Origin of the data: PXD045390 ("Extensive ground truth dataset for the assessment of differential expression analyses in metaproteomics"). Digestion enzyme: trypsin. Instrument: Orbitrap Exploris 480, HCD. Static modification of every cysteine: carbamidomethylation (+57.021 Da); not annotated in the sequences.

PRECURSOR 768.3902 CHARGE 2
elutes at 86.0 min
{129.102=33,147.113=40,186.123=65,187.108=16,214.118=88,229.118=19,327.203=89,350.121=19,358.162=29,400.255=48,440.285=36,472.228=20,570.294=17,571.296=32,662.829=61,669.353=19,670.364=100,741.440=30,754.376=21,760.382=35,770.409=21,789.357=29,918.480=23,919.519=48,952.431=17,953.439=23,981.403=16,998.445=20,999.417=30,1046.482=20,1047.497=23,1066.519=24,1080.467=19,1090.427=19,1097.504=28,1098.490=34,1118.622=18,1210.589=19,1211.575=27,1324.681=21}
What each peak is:
147.11 y1
400.26 y4
214.12 b2
327.20 b3
440.29 b4
129.10 y1-H2O
186.12 a2
Rank 1: NVLIVSVDGGCPGVK + a sodium ion in place of a proton (+21.982 Da) (site open) (toss-up)